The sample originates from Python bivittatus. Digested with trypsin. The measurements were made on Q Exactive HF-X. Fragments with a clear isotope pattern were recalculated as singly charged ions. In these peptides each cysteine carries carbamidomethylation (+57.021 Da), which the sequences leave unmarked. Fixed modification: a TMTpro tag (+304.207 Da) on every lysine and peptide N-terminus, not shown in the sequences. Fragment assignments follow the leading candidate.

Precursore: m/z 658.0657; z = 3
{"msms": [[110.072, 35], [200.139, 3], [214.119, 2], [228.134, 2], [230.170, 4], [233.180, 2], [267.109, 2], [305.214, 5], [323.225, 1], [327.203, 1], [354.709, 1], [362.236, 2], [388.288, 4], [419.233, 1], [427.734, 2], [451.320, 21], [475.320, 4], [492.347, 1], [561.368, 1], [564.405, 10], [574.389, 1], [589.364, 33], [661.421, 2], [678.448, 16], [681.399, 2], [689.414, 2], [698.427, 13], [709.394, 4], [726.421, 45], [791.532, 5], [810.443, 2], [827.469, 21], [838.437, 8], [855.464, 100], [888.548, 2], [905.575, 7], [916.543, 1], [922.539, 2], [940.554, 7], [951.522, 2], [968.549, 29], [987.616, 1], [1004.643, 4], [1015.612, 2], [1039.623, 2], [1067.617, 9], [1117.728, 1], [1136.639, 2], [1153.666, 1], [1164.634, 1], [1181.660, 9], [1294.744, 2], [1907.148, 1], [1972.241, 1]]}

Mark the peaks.
110.07: imm H, 200.14: int(IN-CO), 214.12: int(VN), 228.13: int(IN), 267.11: int(HE), 305.21: tag ion, 327.20: int(IVN), 354.71: b4-H2O^2, 362.24: b1, 419.23: b5-H2O^2, 451.32: y1, 475.32: b2, 561.37: a3, 564.41: y2, 589.36: b3, 661.42: y3-NH3, 678.45: y3, 698.43: a4, 709.39: b4-NH3, 726.42: b4, 791.53: y4, 827.47: a5, 838.44: b5-NH3, 855.46: b5, 888.55: y5-NH3, 905.58: y5, 940.55: a6, 951.52: b6-NH3, 968.55: b6, 987.62: y6-NH3, 1004.64: y6, 1039.62: a7, 1067.62: b7, 1117.73: y7, 1153.67: a8, 1164.63: b8-NH3, 1181.66: b8, 1294.74: b9

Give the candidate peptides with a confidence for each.
GINHEIVNINLK (0.99)

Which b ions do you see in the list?
b1, b2, b3, b4, b5, b6, b7, b8 and b9.

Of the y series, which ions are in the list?
y1, y2, y3, y4, y5, y6 and y7.

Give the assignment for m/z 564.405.
Peak at m/z 564.405, assigned y2: the last 2 residues (LK), charge 1+.